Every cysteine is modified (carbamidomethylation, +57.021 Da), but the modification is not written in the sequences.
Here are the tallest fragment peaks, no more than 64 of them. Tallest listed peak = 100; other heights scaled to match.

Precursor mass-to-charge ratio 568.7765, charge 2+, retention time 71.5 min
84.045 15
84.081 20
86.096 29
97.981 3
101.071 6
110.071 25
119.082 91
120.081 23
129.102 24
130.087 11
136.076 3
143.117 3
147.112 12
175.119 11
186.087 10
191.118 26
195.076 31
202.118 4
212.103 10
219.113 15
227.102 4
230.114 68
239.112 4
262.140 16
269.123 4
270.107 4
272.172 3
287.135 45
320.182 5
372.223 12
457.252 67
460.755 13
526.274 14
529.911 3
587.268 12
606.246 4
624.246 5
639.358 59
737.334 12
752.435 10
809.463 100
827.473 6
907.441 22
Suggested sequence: TQGILS(+79.97)PGQR (very high, 99%)
Mods: phosphorylation on S6
Mass error: -0.2 ppm
Share of listed intensity explained: 58%
From protein: PDZ and LIM domain protein Zasp (alp-1, G5EFL5)
Species: Caenorhabditis elegans
Precursor neutral mass: 1135.538 Da
Annotated peaks:
84.045 15 imm(Q-NH3)
84.081 20 ?
86.096 29 imm(L/I)
97.981 3 ?
101.071 6 imm(Q)
110.071 25 ?
119.082 91 ?
120.081 23 ?
129.102 24 ?
130.087 11 ?
136.076 3 ?
143.117 3 ?
147.112 12 ?
175.119 11 y1
186.087 10 internal QG
191.118 26 ?
195.076 31 ?
202.118 4 a2
212.103 10 b2-H2O
219.113 15 ?
227.102 4 ?
230.114 68 b2
239.112 4 ?
262.140 16 ?
269.123 4 b3-H2O
270.107 4 b3-NH3
272.172 3 ?
287.135 45 b3
320.182 5 y6-H3PO4²⁺
372.223 12 ?
457.252 67 y4
460.755 13 ?
526.274 14 y5-H3PO4
529.911 3 ?
587.268 12 ?
606.246 4 ?
624.246 5 y5
639.358 59 y6-H3PO4
737.334 12 y6
752.435 10 y7-H3PO4
809.463 100 y8-H3PO4
827.473 6 ?
907.441 22 y8

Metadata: The origin of the sample is Caenorhabditis elegans. Sample conditions: material: whole animals, neuronal proteins labelled by TurboID; genotype: pan-neuronal pkc-1(A160E) gain of function; pan-neuronal TurboID; time: young adult; extract: streptavidin-enriched proteins, phosphopeptides. The peptides result from digestion with trypsin. Acquisition details: instrument Q Exactive HF, fragmentation HCD.